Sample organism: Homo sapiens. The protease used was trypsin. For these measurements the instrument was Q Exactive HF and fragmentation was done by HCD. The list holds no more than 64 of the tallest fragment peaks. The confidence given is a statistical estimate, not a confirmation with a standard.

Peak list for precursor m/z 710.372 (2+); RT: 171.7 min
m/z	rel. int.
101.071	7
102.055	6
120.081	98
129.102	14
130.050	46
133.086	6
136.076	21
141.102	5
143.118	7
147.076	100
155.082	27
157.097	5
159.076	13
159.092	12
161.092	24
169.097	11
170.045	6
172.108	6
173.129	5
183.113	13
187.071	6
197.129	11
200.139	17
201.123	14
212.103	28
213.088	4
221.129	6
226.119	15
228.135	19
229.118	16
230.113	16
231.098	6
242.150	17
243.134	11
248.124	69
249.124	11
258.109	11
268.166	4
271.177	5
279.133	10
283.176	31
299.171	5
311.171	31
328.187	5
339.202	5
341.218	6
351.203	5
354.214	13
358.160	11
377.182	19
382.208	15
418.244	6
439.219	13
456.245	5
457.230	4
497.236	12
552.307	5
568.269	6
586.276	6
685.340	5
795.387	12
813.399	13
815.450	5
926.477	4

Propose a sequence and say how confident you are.
QVLDLEDLVFTQ (99%)

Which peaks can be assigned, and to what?
101.07 (a1) | 102.06 (immonium E) | 120.08 (immonium F) | 130.05 (y1-NH3) | 147.08 (y1) | 200.14 (a2) | 201.12 (internal LD-CO) | 221.13 (internal FT-CO) | 228.14 (b2) | 229.12 (internal LD) | 230.11 (y2-H2O) | 231.10 (y2-NH3) | 243.13 (internal LE) | 248.12 (y2) | 249.12 (internal FT) | 328.19 (internal VLD) | 341.22 (b3) | 358.16 (internal DLE) | 377.18 (y3-H2O) | 439.22 (b4-NH3) | 456.25 (b4) | 457.23 (internal EDLV) | 552.31 (b5-NH3) | 795.39 (b7-H2O) | 813.40 (b7) | 926.48 (b8)